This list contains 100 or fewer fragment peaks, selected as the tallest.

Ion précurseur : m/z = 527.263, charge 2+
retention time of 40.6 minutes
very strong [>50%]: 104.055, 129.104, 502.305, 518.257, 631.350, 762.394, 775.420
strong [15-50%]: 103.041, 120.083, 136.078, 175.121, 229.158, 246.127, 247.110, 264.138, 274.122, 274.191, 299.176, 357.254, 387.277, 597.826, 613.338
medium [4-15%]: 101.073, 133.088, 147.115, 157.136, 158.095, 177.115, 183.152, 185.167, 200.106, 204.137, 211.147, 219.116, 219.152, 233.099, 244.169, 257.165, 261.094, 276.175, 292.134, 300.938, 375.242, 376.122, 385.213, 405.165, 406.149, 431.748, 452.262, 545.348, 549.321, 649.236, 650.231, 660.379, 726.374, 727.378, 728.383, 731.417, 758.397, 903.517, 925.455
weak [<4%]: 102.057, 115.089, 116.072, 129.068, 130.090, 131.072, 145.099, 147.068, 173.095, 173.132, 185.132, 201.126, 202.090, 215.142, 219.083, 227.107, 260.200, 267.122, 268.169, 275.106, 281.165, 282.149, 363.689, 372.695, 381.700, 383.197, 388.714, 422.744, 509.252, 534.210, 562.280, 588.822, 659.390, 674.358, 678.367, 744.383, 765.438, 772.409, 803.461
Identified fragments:
* 175.121 = y1 +R
* 274.191 = y2 +V
* 387.277 = y3 +I
* 502.305 = y4 +D
* 631.350 = y5 +E
* 762.394 = y6 +M
* 381.700 = y6++
* 925.455 = y7 +Y
* 292.134 = b2 +QY
* 158.095 = y1-NH3
* 257.165 = y2-NH3
* 613.338 = y5-H2O
* 744.383 = y6-H2O
* 372.695 = y6-H2O++
* 274.122 = b2-H2O
* 275.106 = b2-NH3
* 405.165 = b3-H2O
* 406.149 = b3-NH3
* 534.210 = b4-H2O
* 649.236 = b5-H2O
* 101.073 = a1
* 264.138 = a2
* 518.257 = precursor-H2O++
* 233.099 = internal ME-CO
* 261.094 = internal ME
* 376.122 = internal MED
* 102.057 = E immonium
* 104.055 = M immonium
* 136.078 = Y immonium
Ranked matches:
- QYMEDIVR, probability 0.99
Formula: C45H72N12O15S
Theoretical neutral mass: 1052.4961 Da
Bonds covered: 7 of 7
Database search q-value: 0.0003
Stretches of unproven order: none

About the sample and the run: Sample conditions: material: bacterial cells; medium: meat simulation medium; time: exponential growth phase. The peptides come from proteins digested with trypsin. Mass spectrometer Q Exactive HF-X, fragmentation HCD.